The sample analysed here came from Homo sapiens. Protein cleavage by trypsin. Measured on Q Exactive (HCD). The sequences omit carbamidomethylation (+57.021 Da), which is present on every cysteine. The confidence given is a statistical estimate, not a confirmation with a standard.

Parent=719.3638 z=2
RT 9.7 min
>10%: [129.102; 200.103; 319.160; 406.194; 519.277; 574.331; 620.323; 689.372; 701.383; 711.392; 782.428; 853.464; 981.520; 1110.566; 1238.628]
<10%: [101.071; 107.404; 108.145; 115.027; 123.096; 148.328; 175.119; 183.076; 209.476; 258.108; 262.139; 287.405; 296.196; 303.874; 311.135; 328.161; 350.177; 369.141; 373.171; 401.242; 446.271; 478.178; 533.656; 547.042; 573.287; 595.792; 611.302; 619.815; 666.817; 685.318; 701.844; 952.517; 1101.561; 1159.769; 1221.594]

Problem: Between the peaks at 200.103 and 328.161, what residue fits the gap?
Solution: Observed difference: 128.058. Matching residue: glutamine (Q). Residue mass: 128.059.

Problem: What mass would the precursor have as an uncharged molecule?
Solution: 1436.713 Da, from (m/z − 1.00728) × 2.

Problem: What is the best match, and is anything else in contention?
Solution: AQQEQAAHQASLR [firm, 99%]

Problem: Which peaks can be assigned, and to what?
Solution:
101.07,immonium Q
175.12,y1
183.08,b2-NH3
200.10,b2
258.11,int QE
311.14,b3-NH3
328.16,b3
446.27,y4
574.33,y5
611.30,y11-NH3++
619.82,y11++
711.39,y6
782.43,y7
853.46,y8
981.52,y9
1110.57,y10
1221.59,y11-NH3
1238.63,y11

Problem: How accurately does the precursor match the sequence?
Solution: Against the calculated m/z of 719.3633, the error is +0.7 ppm.